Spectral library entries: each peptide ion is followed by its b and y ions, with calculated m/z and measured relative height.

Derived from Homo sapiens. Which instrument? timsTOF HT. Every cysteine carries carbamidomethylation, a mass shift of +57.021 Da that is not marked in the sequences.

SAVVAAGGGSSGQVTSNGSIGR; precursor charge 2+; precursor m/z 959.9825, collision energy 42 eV
258.1448(677) (b3)
345.2245(626) (y3)
357.2133(1000) (b4)
428.2504(990) (b5)
489.2780(879) (y5)
499.2875(636) (b6)
556.3090(788) (b7)
603.3209(858) (y6)
613.3304(424) (b8)
670.3519(525) (b9)
690.3529(444) (y7)
757.3839(444) (b10)
791.4006(707) (y8)
844.4159(252) (b11)
890.4690(414) (y9)
1029.4960(606) (b13)
1075.5491(303) (y11)
1128.5643(283) (b14)
1162.5811(596) (y12)
1249.6132(465) (y13)
1420.6775(364) (y16)

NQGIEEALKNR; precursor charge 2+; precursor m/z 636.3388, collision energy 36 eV
289.1619(771) (y2)
413.2143(771) (b4)
417.2568(497) (y3)
542.2569(694) (b5)
601.3780(414) (y5)
730.4206(1000) (y6)
859.4632(306) (y7)
972.5472(293) (y8)
1029.5687(274) (y9)
1157.6273(287) (y10)

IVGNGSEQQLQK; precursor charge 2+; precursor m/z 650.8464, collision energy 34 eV
275.1714(1000) (y2)
773.4152(481) (y6)
917.4687(691) (y8)
1026.5215(383) (b10)
1088.5331(766) (y10)
1187.6014(667) (y11)

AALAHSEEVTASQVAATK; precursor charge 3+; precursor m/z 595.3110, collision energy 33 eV
248.1605(248) (y2)
256.1656(354) (b3)
309.1845(499) (y6^2+)
319.1976(407) (y3)
390.2347(486) (y4)
405.1931(442) (b8^2+)
464.2616(204) (b5)
488.2771(188) (y10^2+)
489.3031(376) (y5)
505.2511(266) (b10^2+)
551.2936(282) (b6)
617.3197(176) (y12^2+)
617.3617(188) (y6)
680.3362(251) (b7)
704.3937(1000) (y7)
729.3652(204) (y14^2+)
775.4308(78) (y8)
809.3788(489) (b8)
856.9443(279) (y17^2+)
876.4785(414) (y9)
908.4472(245) (b9)
975.5469(132) (y10)
1009.4949(125) (b10)
1104.5895(91) (y11)
1167.5641(147) (b12)

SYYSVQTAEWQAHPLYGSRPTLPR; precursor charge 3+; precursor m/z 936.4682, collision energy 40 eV
414.1660(697) (b3)
501.1980(858) (b4)
583.3562(899) (y5)
628.8591(758) (y11^2+)
697.3886(707) (y12^2+)
728.3250(657) (b6)
732.9072(1000) (y13^2+)
889.9761(758) (y15^2+)
1040.5398(485) (y18^2+)
1592.8656(485) (y14)

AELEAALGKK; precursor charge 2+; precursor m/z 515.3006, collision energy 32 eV
201.0870(651) (b2)
314.1711(642) (b3)
332.2292(251) (y3)
443.2137(711) (b4)
445.3133(246) (y4)
514.2507(349) (b5)
516.3504(749) (y5)
587.3875(498) (y6)
716.4301(958) (y7)
829.5142(1000) (y8)
958.5568(433) (y9)

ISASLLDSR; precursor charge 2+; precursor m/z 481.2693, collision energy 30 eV
262.1510(1000) (y2)
490.2620(978) (y4)
603.3461(722) (y5)
761.4152(811) (y7)
848.4472(433) (y8)

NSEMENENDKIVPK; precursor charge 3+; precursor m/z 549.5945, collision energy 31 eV
202.0822(161) (b2)
244.1656(317) (y2)
331.1248(468) (b3)
343.2340(151) (y3)
456.3181(224) (y4)
471.7664(620) (y8^2+)
528.7878(590) (y9^2+)
584.4130(161) (y5)
591.2079(176) (b5)
593.3091(332) (y10^2+)
658.8294(419) (y11^2+)
699.4399(751) (y6)
723.3506(1000) (y12^2+)
766.8667(249) (y13^2+)
813.4828(395) (y7)
942.5255(195) (y8)
1056.5684(137) (y9)
1185.6110(337) (y10)

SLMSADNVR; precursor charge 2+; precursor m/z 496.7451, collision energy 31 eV
274.1874(806) (y2)
332.1638(507) (b3)
388.2303(597) (y3)
503.2572(955) (y4)
574.2944(463) (y5)
661.3264(1000) (y6)
792.3669(880) (y7)
905.4509(627) (y8)

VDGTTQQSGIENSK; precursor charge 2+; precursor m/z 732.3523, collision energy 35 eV
477.2303(1000) (y4)
730.3366(682) (b7)
734.3679(418) (y7)
817.3687(354) (b8)
862.4265(473) (y8)
987.4742(418) (b10)
990.4850(427) (y9)
1091.5327(709) (y10)
1249.6019(746) (y12)